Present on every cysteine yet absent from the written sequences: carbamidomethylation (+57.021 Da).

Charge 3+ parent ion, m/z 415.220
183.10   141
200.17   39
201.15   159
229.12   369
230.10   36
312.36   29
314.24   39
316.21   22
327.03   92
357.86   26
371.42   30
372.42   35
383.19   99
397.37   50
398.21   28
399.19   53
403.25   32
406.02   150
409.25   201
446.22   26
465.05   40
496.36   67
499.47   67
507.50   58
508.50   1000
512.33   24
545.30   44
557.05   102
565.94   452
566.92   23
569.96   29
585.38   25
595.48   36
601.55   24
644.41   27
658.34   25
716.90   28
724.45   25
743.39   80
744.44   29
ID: LDSTISMLAHR
ID confidence: 99%
Elemental formula: C52H90N16O17S; Calculated monoisotopic mass: 1242.6391 Da; Matched intensity: 67%; Observed mass: 1242.638 Da; Order not fixed by the main ion series: T4-I5, A9-R11
What each peak is: a2 at 201.15, b2 at 229.12, y5++ at 314.24, b3 at 316.21, y6++ at 357.86, y3 at 383.19, b4-H2O at 399.19, p-H2O+++ at 409.25, y4 at 496.36, y9++ at 508.50, y10-H2O++ at 557.05, y10++ at 565.94

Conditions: The biological source of the sample is Cutibacterium granulosum DSM 20700. Digestion of the proteins employed trypsin. The instrument was Orbitrap Fusion Lumos, and the fragmentation method was CID. Expect fragment mass errors of up to 0.5 m/z.